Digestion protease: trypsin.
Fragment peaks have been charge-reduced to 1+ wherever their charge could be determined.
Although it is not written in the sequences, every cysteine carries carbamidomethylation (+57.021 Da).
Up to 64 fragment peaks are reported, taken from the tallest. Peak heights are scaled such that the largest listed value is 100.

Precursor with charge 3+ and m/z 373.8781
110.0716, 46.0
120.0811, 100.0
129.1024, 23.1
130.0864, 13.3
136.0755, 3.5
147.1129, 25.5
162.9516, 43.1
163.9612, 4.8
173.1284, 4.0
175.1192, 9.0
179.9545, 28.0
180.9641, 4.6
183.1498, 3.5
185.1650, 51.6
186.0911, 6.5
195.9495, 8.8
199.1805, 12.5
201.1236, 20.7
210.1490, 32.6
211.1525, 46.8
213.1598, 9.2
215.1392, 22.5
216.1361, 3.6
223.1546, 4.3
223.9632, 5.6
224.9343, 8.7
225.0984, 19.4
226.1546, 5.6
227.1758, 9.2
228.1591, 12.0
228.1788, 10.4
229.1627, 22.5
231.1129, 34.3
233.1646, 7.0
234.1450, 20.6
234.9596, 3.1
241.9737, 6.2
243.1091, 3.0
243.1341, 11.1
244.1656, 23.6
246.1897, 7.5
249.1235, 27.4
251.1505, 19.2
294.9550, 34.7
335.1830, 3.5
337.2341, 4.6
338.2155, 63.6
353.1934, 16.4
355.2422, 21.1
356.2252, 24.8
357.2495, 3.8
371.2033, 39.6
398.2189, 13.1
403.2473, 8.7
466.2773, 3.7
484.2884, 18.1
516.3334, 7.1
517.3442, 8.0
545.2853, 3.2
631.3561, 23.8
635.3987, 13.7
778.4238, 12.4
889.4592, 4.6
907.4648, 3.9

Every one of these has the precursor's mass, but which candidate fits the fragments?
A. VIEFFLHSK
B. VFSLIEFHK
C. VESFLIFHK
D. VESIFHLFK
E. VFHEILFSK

It is A, VIEFFLHSK. How many b and y ions does each candidate match? 8 for A, 1 for B, 1 for C, 1 for D and 2 for E.

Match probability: 99%
Fragment assignments:
110.0716 H immonium
120.0811 F immonium
129.1024 y1-H2O
130.0864 y1-NH3
147.1129 y1
185.1650 a2
213.1598 b2
216.1361 y2-H2O
234.1450 y2
353.1934 y3-H2O
371.2033 y3
398.2189 FLH internal
466.2773 y4-H2O
484.2884 y4
545.2853 FFLH internal
631.3561 y5
778.4238 y6
889.4592 y7-H2O
907.4648 y7